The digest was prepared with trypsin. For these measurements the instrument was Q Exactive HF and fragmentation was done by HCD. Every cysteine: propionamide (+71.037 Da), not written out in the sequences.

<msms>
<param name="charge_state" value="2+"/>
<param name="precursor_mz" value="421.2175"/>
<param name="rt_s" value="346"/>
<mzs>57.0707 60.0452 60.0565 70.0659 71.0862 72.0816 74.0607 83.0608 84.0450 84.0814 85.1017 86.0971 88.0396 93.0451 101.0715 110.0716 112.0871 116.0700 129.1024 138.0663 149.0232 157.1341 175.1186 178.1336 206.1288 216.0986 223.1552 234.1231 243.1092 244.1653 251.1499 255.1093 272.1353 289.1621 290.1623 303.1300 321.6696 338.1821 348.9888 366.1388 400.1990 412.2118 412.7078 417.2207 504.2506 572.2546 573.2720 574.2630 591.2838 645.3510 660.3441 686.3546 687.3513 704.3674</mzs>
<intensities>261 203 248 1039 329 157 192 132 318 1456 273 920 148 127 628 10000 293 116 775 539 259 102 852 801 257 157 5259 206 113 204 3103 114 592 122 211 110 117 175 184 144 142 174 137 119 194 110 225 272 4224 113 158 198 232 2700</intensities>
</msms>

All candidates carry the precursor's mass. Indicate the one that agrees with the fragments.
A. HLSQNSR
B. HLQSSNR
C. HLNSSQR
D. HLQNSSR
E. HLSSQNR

E.

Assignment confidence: 0.99
Peak assignments: immonium S (60.0452) | immonium Q-NH3 (84.0450) | immonium L/I (86.0971) | immonium Q (101.0715) | immonium H (110.0716) | immonium R-NH3 (112.0871) | y1 (175.1186) | int(SQ) (216.0986) | a2 (223.1552) | int(QN) (243.1092) | b2 (251.1499) | y2-NH3 (272.1353) | y2 (289.1621) | int(SSQ) (303.1300) | b3 (338.1821) | p-H2O++ (412.2118) | p-NH3++ (412.7078) | y3 (417.2207) | y4 (504.2506) | y5-H2O (573.2720) | y5-NH3 (574.2630) | y5 (591.2838) | y6-H2O (686.3546) | y6 (704.3674)